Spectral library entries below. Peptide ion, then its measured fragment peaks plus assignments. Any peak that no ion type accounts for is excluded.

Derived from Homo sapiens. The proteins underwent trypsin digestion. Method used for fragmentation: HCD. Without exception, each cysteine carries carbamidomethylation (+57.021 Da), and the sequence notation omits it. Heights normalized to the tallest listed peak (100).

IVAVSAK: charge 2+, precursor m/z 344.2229
  129.102, int 20 "y1-H2O"
  130.086, int 8 "y1-NH3"
  143.118, int 6 "int. VA-CO"
  147.113, int 19 "y1"
  159.076, int 1 "int. SA"
  171.113, int 11 "int. VA"
  185.165, int 82 "a2"
  200.139, int 4 "y2-H2O"
  213.159, int 17 "b2"
  218.150, int 16 "y2"
  240.134, int 10 "int. AVS-H2O"
  258.144, int 7 "int. AVS"
  284.196, int 2 "b3"
  287.170, int 2 "y3-H2O"
  305.181, int 42 "y3"
  329.183, int 5 "int. AVSA"
  386.238, int 2 "y4-H2O"
  404.250, int 11 "y4"
  457.277, int 4 "y5-H2O"
  475.287, int 100 "y5"
  574.357, int 35 "y6"
Conf.: firm

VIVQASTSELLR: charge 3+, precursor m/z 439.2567
  158.092, int 7 "y1-NH3"
  171.076, int 7 "int. ST-H2O"
  175.119, int 49 "y1"
  185.165, int 100 "a2"
  189.087, int 8 "int. ST"
  199.071, int 5 "int. SE-H2O"
  200.103, int 6 "int. QA"
  200.139, int 5 "int. VQ-CO"
  213.160, int 41 "b2"
  217.082, int 8 "int. SE"
  228.134, int 48 "int. VQ"
  271.176, int 8 "y2-NH3"
  288.203, int 24 "y2"
  299.171, int 19 "int. VQA"
  312.228, int 6 "b3"
  341.218, int 8 "int. IVQ"
  384.263, int 5 "y3-NH3"
  401.287, int 54 "y3"
  412.254, int 6 "int. IVQA"
  511.328, int 7 "b5"
  512.323, int 7 "y4-H2O"
  530.329, int 35 "y4"
  599.352, int 10 "y5-H2O"
  617.361, int 45 "y5"
  718.409, int 21 "y6"
  805.438, int 8 "y7"
  858.465, int 5 "y8-H2O"
  876.476, int 9 "y8"
Conf.: firm

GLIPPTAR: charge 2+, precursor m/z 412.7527
  143.118, int 14 "a2"
  171.113, int 11 "b2"
  175.119, int 9 "y1"
  222.632, int 11 "y4^2"
  271.158, int 59 "y5^2"
  284.196, int 2 "b3"
  347.204, int 4 "y3"
  426.245, int 2 "y4-H2O"
  427.232, int 1 "y4-NH3"
  444.256, int 45 "y4"
  523.297, int 3 "y5-H2O"
  524.285, int 4 "y5-NH3"
  541.309, int 100 "y5"
  654.394, int 5 "y6"
Conf.: firm

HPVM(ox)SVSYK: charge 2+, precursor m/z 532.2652
  110.071, int 100 "imm H"
  129.102, int 26 "y1-H2O"
  130.086, int 19 "y1-NH3"
  136.076, int 32 "imm Y"
  147.113, int 27 "y1"
  169.133, int 13 "int. PV-CO"
  197.128, int 13 "int. PV"
  235.118, int 57 "b2"
  310.176, int 18 "y2"
  316.175, int 20 "b3-H2O"
  344.164, int 5 "int. PVM(ox)"
  397.208, int 18 "y3"
  431.740, int 20 "y8-CH4SO^2"
  463.736, int 45 "y8^2"
  500.266, int 44 "precursor-CH4SO^2"
  523.261, int 62 "precursor-H2O^2"
  583.307, int 5 "y5"
  617.292, int 4 "int. PVM(ox)SVS"
  649.314, int 5 "b6-H2O"
  666.342, int 24 "y6-CH4SO"
  730.340, int 22 "y6"
  736.340, int 18 "b7-H2O"
  754.357, int 6 "b7"
  765.410, int 27 "y7-CH4SO"
  829.409, int 19 "y7"
  862.464, int 56 "y8-CH4SO"
  899.407, int 5 "b8-H2O"
  917.418, int 5 "b8"
  926.463, int 60 "y8"
Conf.: firm

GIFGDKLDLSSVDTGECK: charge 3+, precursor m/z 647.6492
  102.055, int 8 "imm E"
  120.081, int 94 "imm F"
  129.102, int 46 "y1-H2O"
  130.087, int 9 "y1-NH3"
  133.043, int 8 "imm C(cam)"
  143.118, int 100 "a2"
  147.113, int 16 "y1"
  159.113, int 18 "int. SV-CO"
  171.113, int 22 "b2"
  173.128, int 11 "int. LS-CO"
  187.108, int 8 "int. SV"
  189.087, int 7 "int. DT-CO"
  199.072, int 11 "int. DT-H2O"
  201.124, int 14 "int. LS"
  217.082, int 8 "int. DT"
  229.119, int 6 "int. LD"
  289.132, int 7 "y2-H2O"
  307.144, int 46 "y2"
  320.124, int 7 "int. FGD"
  403.144, int 6 "int. DTGE"
  418.175, int 6 "y3-H2O"
  436.186, int 6 "y3"
  493.208, int 21 "y4"
  594.255, int 33 "y5"
  709.278, int 43 "y6"
  808.351, int 9 "y7"
  846.441, int 16 "b8"
  895.378, int 16 "y8"
  982.421, int 10 "y9"
Conf.: firm

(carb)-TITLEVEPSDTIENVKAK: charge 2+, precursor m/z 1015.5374
  129.102, int 8 "y1-H2O"
  145.061, int 4 "b1"
  187.144, int 18 "int. IT-CO"
  197.128, int 7 "int. IT-H2O"
  201.123, int 4 "y2-NH3"
  215.139, int 19 "int. IT"
  218.150, int 6 "y2"
  229.118, int 4 "int. EV"
  240.134, int 34 "b2-H2O"
  243.133, int 9 "int. LE"
  258.145, int 12 "b2"
  300.120, int 3 "int. PSD"
  331.197, int 6 "a3"
  341.182, int 100 "b3-H2O"
  342.202, int 3 "int. LEV"
  344.181, int 24 "int. TLE"
  346.244, int 11 "y3"
  359.192, int 48 "b3"
  401.166, int 6 "int. PSDT"
  443.251, int 6 "int. TLEV"
  445.314, int 6 "y4"
  454.265, int 75 "b4-H2O"
  457.266, int 7 "int. ITLE"
  472.276, int 27 "b4"
  514.250, int 5 "int. PSDTI"
  542.331, int 3 "y5-NH3"
  559.356, int 12 "y5"
  601.320, int 33 "b5"
  643.293, int 11 "int. PSDTIE"
  688.399, int 13 "y6"
  801.485, int 4 "y7"
  902.532, int 12 "y8"
  1017.563, int 3 "y9"
  1104.594, int 4 "y10"
  1183.633, int 5 "y11-H2O"
  1184.614, int 5 "y11-NH3"
  1201.642, int 59 "y11"
  1312.670, int 9 "y12-H2O"
  1330.683, int 24 "y12"
  1429.754, int 16 "y13"
  1540.792, int 7 "y14-H2O"
  1558.796, int 12 "y14"
Conf.: firm